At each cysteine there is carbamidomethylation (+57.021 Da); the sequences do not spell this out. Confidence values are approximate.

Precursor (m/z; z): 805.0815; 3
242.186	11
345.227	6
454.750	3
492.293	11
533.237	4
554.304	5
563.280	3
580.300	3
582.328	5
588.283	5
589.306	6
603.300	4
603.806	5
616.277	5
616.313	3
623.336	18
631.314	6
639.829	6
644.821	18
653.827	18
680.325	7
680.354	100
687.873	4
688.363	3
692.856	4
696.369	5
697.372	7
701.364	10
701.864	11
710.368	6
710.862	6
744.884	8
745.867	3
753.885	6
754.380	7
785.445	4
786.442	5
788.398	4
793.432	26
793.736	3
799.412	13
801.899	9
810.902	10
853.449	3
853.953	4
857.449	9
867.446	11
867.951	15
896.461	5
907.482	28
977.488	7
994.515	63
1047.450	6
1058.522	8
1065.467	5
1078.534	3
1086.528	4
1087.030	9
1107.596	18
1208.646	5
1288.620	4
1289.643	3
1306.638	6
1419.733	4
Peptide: LKPNEFQGGSFTISNLGMFGIR
Conf.: 99%
Modifications: none; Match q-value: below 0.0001; Measured neutral mass: 2412.223 Da
Peak identities:
- 242.186: b2
- 345.227: y3
- 492.293: y4
- 554.304: y10^2
- 582.328: b5
- 603.300: b11^2
- 603.806: b11^2 isotope
- 616.277: internal-PNEFQ
- 623.336: y5
- 644.821: b12-H2O^2
- 653.827: b12^2
- 680.354: y6
- 701.364: b13-H2O^2
- 701.864: b13-NH3^2
- 710.368: b13^2
- 744.884: b14-H2O^2
- 753.885: b14^2
- 754.380: b14^2 isotope
- 793.432: y7
- 799.412: p-NH3^3
- 801.899: b15-H2O^2
- 810.902: b15^2
- 857.449: b7
- 867.446: b16^2
- 867.951: b16^2 isotope
- 896.461: b8-H2O
- 907.482: y8
- 977.488: y9-NH3
- 994.515: y9
- 1058.522: b10
- 1086.528: y20^2
- 1087.030: y20^2 isotope
- 1107.596: y10
- 1208.646: y11
- 1288.620: b12-H2O
- 1306.638: b12
- 1419.733: b13

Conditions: In terms of species, the sample is from Adineta vaga. Recorded for this sample: material: whole animal soluble protein extract. Digestion enzyme: trypsin. These spectra were measured on timsTOF Pro.